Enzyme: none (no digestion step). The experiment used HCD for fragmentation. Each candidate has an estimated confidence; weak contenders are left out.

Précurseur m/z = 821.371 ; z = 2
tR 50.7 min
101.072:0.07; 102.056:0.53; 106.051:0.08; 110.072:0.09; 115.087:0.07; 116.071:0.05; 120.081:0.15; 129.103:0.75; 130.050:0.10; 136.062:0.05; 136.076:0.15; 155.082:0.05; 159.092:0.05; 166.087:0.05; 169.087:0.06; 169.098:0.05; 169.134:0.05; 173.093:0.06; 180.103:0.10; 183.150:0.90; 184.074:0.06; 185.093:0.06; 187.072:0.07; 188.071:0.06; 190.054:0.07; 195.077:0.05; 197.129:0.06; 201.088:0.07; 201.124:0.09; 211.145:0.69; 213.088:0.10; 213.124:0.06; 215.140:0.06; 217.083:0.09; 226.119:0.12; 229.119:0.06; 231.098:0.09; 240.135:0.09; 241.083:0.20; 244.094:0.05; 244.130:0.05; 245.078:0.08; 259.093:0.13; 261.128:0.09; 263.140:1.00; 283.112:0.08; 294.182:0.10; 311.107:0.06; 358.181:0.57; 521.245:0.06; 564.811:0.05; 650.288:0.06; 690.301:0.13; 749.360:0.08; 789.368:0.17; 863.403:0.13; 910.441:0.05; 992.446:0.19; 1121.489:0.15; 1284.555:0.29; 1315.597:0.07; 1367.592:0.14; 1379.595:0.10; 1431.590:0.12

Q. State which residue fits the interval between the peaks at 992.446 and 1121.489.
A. Spacing 129.043 -> glutamate (E), residue mass 129.043.

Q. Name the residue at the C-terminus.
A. Residue: phenylalanine (F).

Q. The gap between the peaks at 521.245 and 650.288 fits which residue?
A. The spacing of 129.043 matches glutamate (E), whose residue mass is 129.043.

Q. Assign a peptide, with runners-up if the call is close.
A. PLM(ox)YEENSRENPF
Match confidence: near certain

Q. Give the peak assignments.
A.
166.087,y1+
263.140,y2+
749.360,y6+
863.403,y7+
992.446,y8+
1121.489,y9+
1284.555,y10+
1431.590,y11+
211.145,b2+
358.181,b3+
521.245,b4+
650.288,b5+
1379.595,b11+
690.301,b11++
1367.592,y11-CH4SO+
294.182,b3-CH4SO+
1315.597,b11-CH4SO+
183.150,a2+
789.368,prec-CH4SO++
231.098,int EE-CO
241.083,int EE-H2O
244.094,int EN
259.093,int EE
261.128,int LM(ox)
283.112,int M(ox)Y-CO
311.107,int M(ox)Y
102.056,Imm-E
120.081,Imm-F
136.076,Imm-Y

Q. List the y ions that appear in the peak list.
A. y1, y2, y6, y7, y8, y9, y10 and y11.

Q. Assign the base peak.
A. The ion y2+ accounts for m/z 263.140: the last 2 residues (PF), charge 1+.

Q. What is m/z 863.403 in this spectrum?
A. The identity of the m/z 863.403 peak is y7+: the last 7 residues (NSRENPF), charge 1+.

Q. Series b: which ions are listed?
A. b2, b3, b4, b5 and b11.